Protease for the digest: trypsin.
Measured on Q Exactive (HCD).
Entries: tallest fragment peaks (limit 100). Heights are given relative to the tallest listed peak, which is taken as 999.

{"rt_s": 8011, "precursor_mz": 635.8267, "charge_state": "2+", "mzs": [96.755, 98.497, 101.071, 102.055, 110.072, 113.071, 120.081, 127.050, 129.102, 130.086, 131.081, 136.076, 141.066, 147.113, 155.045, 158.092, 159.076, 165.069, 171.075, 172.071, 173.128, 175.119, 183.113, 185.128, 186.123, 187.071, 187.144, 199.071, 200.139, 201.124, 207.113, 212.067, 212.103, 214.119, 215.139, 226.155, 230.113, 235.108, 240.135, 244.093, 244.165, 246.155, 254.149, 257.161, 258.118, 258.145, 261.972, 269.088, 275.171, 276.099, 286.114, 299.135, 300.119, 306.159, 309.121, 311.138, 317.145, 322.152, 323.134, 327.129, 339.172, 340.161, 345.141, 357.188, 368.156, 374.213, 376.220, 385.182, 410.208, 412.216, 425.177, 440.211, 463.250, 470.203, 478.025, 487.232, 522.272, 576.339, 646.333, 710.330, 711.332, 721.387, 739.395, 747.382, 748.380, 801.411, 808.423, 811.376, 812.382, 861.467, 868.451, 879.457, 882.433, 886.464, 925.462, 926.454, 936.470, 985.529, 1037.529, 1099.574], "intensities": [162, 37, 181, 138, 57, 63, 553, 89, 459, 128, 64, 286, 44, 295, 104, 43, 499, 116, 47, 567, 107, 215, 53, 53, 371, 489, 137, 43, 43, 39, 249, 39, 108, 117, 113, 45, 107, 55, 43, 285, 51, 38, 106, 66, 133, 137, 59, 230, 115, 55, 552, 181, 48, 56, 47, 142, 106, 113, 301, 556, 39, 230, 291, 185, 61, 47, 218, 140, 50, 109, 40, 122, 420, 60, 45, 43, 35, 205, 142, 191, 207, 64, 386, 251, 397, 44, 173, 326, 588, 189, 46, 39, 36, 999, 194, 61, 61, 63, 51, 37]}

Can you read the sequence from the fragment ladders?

The uncharged mass of the precursor at m/z 635.8267 (2+) is 1269.639 Da.

For the y series, read from the C-terminus and start from water plus a proton (19.018):
y1 147.113: +128.095 = K
y2 275.171: +128.058 = Q
y3 376.220: +101.049 = T
y4 463.250: +87.030 = S
y5 576.339: +113.089 = L/I
y6 739.395: +163.056 = Y
y7 886.464: +147.069 = F
y8 985.529: +99.065 = V
y9 1099.574: +114.045 = N
From the final y ion to the whole peptide (MH+): 171.07 = a gap, perhaps G + N

b series, N-terminal end first, starting from the mass of a proton (1.007):
b2 172.071: +171.064 = a gap, perhaps G + N
b3 286.114: +114.043 = N
b4 385.182: +99.068 = V

Sequence with mass gaps: <171.064>NVFYLSTQK. Read L as L or I.

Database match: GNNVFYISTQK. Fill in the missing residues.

The gap of 171.064 is GN, calculated 171.064.
The whole peptide comes to 1269.635 Da, against 1269.639 measured.

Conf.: very strong, 99%
Peak assignments: 101.07 = Imm-Q, 120.08 = Imm-F, 129.10 = y1-H2O, 130.09 = y1-NH3, 136.08 = Imm-Y, 147.11 = y1, 155.05 = b2-NH3, 172.07 = b2, 257.16 = y2-H2O, 258.12 = a3, 258.15 = y2-NH3, 269.09 = b3-NH3, 275.17 = y2, 286.11 = b3, 299.14 = internal-STQ-H2O, 317.15 = internal-STQ, 357.19 = a4, 368.16 = b4-NH3, 376.22 = y3, 385.18 = b4, 410.21 = internal-VFY, 463.25 = y4, 576.34 = y5, 721.39 = y6-H2O, 739.40 = y6, 868.45 = y7-H2O, 886.46 = y7, 985.53 = y8, 1099.57 = y9
Probable co-eluting peptide: DAGTITGMTVM(+15.99)R, 2+, precursor 634.80. Ions: 175.12 = y1, 187.07 = b2, 244.09 = b3, 322.15 = y2, 345.14 = b4, 522.27 = y4, 710.33 = y6, 811.38 = y7